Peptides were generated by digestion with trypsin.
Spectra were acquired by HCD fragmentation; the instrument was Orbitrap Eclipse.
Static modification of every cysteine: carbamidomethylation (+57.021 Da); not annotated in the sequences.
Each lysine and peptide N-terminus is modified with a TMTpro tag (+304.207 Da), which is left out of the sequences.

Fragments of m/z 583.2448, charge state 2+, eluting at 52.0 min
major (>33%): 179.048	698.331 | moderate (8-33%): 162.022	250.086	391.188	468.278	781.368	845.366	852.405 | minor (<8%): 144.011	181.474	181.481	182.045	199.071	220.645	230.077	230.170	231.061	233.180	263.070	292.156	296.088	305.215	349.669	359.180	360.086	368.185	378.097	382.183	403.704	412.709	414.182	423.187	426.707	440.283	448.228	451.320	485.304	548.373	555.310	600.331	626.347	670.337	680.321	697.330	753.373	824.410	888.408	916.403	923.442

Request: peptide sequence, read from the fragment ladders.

For the precursor at m/z 583.2448 in charge state 2+, the neutral mass is 1164.475 Da.

Beginning at a proton (1.007), read the b ions from the N-terminus:
b1 468.278: +467.271 = Y with the terminal +304.21
b3 698.331: +230.053 = perhaps D + D
b4 845.366: +147.035 = M(+15.99)
b5 916.403: +71.037 = A
Going from the last b ion to the whole peptide (MH+ minus water): 231.07 = a gap, perhaps A + C(+57.02)

These steps get as far as Y(230.053 Da)M(ox)A(231.07 Da), leaving the gaps open.

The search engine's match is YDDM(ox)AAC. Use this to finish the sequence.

- DD: calculated 230.054, observed 230.053
- AC(cam): calculated 231.068, observed 231.07
The peptide's calculated mass is 1164.475 Da.

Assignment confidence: firm, 98%
Assigned peaks: 179.05 -> y1, 231.06 -> int DD, 250.09 -> y2, 263.07 -> int DM(ox), 305.22 -> whole tag, 378.10 -> int DDM(ox), 440.28 -> a1, 468.28 -> b1, 555.31 -> a2, 670.34 -> a3, 680.32 -> b3-H2O, 698.33 -> b3, 781.37 -> b4-CH4SO, 845.37 -> b4, 852.41 -> b5-CH4SO, 888.41 -> a5, 916.40 -> b5, 923.44 -> b6-CH4SO